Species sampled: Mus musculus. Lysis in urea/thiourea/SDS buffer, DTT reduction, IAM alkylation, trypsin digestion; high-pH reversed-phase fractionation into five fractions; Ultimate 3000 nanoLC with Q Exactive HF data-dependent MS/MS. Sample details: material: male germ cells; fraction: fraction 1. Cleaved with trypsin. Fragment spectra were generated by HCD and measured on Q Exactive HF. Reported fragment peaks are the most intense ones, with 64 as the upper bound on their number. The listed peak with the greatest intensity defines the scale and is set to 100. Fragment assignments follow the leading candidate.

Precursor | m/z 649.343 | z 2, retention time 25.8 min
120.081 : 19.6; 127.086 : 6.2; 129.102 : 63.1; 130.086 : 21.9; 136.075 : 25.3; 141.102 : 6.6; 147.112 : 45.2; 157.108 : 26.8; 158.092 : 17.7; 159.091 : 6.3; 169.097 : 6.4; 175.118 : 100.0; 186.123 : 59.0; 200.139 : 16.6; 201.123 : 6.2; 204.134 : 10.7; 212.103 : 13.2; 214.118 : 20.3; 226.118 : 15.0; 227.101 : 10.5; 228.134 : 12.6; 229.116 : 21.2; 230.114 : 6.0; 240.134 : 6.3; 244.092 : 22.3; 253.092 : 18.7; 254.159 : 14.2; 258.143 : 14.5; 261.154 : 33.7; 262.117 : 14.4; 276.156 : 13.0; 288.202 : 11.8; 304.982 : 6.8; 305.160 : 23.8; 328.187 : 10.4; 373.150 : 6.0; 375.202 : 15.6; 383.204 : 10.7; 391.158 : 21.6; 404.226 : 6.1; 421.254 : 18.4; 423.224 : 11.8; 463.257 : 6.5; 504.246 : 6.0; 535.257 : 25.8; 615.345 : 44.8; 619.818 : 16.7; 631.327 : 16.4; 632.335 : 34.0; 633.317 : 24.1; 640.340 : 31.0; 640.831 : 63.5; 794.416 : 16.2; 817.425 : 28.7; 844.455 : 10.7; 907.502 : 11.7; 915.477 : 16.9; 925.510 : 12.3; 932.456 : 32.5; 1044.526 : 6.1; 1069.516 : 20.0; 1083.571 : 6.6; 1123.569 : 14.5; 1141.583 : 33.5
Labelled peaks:
y1 +R: 175.118
y8: 844.455
y9 +A: 915.477
y10 +E: 1044.526
y11 +P: 1141.583
b2 +RP: 254.159
b3 +E: 383.204
b8: 794.416
b9 +L: 907.502
b11 +SE: 1123.569
y1-H2O: 157.108
y1-NH3: 158.092
prec-H2O++: 640.340
prec-NH3++: 640.831
Best candidate: RPEAPTAALSER (confident)
Theoretical neutral mass: 1296.6786 Da
Explained intensity: 29%
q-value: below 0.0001
Source protein: Calcipressin-3 (Rcan3, Q9JKK0)
Species: Mus musculus
Measured neutral mass: 1296.671 Da